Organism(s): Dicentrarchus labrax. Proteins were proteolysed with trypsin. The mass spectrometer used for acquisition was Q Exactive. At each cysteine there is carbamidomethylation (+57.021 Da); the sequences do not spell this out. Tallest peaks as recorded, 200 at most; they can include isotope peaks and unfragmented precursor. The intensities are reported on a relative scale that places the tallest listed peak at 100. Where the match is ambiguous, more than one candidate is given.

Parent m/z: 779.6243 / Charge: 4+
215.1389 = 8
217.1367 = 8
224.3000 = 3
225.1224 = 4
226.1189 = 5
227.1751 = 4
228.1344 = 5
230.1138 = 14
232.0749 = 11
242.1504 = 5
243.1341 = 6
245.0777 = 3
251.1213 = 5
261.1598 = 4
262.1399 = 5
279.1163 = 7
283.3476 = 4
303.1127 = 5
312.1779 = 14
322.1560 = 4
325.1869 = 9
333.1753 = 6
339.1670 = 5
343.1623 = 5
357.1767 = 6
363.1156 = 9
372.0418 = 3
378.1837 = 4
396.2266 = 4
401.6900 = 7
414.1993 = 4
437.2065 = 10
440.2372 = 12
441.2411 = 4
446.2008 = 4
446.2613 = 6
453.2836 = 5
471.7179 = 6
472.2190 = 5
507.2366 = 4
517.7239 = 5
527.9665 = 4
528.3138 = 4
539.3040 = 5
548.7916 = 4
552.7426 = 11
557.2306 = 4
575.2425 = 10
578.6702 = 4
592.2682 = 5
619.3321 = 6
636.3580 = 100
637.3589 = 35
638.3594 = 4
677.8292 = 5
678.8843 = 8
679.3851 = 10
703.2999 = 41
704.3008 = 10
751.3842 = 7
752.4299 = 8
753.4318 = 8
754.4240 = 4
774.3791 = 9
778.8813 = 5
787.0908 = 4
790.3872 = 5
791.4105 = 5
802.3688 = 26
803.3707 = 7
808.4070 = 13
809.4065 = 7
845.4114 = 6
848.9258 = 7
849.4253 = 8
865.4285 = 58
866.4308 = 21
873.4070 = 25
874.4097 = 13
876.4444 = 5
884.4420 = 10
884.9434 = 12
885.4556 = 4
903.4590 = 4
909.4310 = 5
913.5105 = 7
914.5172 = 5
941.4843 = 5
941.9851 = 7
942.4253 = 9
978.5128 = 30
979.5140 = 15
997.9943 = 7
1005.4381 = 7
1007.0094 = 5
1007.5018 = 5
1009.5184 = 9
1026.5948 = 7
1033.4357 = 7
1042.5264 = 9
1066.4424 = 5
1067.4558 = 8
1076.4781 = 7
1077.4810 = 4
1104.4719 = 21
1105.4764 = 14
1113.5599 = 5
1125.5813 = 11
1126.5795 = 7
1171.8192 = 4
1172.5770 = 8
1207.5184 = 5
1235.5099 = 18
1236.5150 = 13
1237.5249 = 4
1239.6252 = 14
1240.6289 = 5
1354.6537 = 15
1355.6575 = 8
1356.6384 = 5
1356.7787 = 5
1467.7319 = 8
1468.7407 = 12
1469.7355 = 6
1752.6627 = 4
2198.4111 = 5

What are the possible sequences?
* SSRDEQVACAMLATQLDNFLGGDPVQHR - 99%

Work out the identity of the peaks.
228.13: internal QV
230.11: internal TQ
232.07: internal AC
242.15: internal QL
245.08: internal DE
261.16: internal FL
279.12: b5-H2O(2+)
303.11: internal ACA
312.18: y2
325.19: internal PVQ
339.17: internal EQV-H2O
343.16: internal LDN
357.18: internal EQV
363.12: internal CAM
401.69: b7(2+)
437.21: b8(2+)
440.24: y3
441.24: y3 M+1
446.20: b4
539.30: y4
552.74: b10(2+)
557.23: b5-H2O
575.24: b5
619.33: y5-NH3
636.36: y5
637.36: y5 M+1
638.36: y5 M+2
677.83: y12(2+)
703.30: b6
704.30: b6 M+1
751.38: y6
774.38: a7
802.37: b7
803.37: b7 M+1
808.41: y7
809.41: y7 M+1
845.41: a8
848.93: y15(2+)
849.43: y15(2+) M+1
865.43: y8
866.43: y8 M+1
873.41: b8
874.41: b8 M+1
884.44: y16(2+)
884.94: y16(2+) M+1
978.51: y9
979.51: y9 M+1
997.99: y18-NH3(2+)
1005.44: a9
1033.44: b9
1076.48: a10
1077.48: a10 M+1
1104.47: b10
1105.48: b10 M+1
1125.58: y10
1126.58: y10 M+1
1207.52: a11
1235.51: b11
1236.52: b11 M+1
1237.52: b11 M+2
1239.63: y11
1240.63: y11 M+1
1354.65: y12
1355.66: y12 M+1
1467.73: y13
1468.74: y13 M+1
1469.74: y13 M+2

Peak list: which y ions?
y2, y3, y4, y5, y6, y7, y8, y9, y10, y11, y12, y13, y15 and y16.

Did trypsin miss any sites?
The count is 1, after R3.